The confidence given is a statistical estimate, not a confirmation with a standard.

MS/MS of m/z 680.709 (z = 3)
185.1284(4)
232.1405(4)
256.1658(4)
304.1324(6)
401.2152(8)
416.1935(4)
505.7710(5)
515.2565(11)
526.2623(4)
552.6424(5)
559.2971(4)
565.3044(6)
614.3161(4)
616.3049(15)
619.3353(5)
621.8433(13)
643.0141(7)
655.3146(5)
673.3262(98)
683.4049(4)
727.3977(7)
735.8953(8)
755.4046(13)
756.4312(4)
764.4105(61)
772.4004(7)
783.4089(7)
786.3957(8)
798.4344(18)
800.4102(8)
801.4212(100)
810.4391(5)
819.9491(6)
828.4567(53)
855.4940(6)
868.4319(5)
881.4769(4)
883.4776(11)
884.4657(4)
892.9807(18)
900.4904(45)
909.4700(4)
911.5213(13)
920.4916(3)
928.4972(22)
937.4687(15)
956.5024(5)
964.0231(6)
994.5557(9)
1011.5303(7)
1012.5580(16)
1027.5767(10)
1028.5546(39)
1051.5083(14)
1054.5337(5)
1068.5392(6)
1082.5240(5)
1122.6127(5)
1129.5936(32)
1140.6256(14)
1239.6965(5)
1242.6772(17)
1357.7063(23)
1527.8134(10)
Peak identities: 232.1405 y2 +GR, 515.2565 y5 +GPE, 616.3049 y6 +T, 673.3262 y7 +G, 801.4212 y8 +K, 401.2152 y8^2, 900.4904 y9 +V, 1028.5546 y10 +Q, 1129.5936 y11 +T, 565.3044 y11^2, 1242.6772 y12 +L, 621.8433 y12^2, 1357.7063 y13 +D, 735.8953 y14^2 +I, 1527.8134 y15 +G, 764.4105 y15^2, 828.4567 y16^2 +K, 892.9807 y17^2 +E, 928.4972 y18^2 +A, 619.3353 y18^3, 964.0231 y19^2 +A, 643.0141 y19^3, 185.1284 b2 +LA, 256.1658 b3 +A, 683.4049 b7, 798.4344 b8 +D, 911.5213 b9 +L, 1012.5580 b10 +T, 1140.6256 b11 +Q, 1239.6965 b12 +V, 655.3146 y7-18, 783.4089 y8-18, 1011.5303 y10-17, 505.7710 y10-18^2, 755.4046 y15-18^2, 819.9491 y16-17^2, 884.4657 y17-17^2, 994.5557 b10-18, 1122.6127 b11-18
Match: LAAEKGIDLTQVKGTGPEGR, 99%
Modified residues: none
Chemical formula: C87H150N26O30
Monoisotopic mass: 2039.1011 Da
Cleavages seen: 16 of 19
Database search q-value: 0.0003
Protein match: Dihydrolipoyllysine-residue acetyltransferase component of pyruvate dehydrogenase complex, mitochondrial (Dlat, Q8BMF4)
Location: 359-378
Order taken from the database: G16-E18, G19-R20

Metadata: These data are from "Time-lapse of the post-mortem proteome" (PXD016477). The biological material was derived from Mus musculus. This study follows the proteome of the mouse mandible (dentary) through post-mortem time to see which cellular pathways persist or change after death. Dentaries from adult male mice kept at 21 °C after death were collected at 1, 3, 6, 24, 96, 168 and 720 h post-mortem, with three or four dentaries per time point, and compared by label-free spectral counting. Sample details: strain: CBB6F1; material: mandible (dentary); genotype: wild type; treatment: post-mortem at 21 °C; time: 24 h post-mortem. Protein digestion was performed with trypsin. The spectra were recorded on Q Exactive.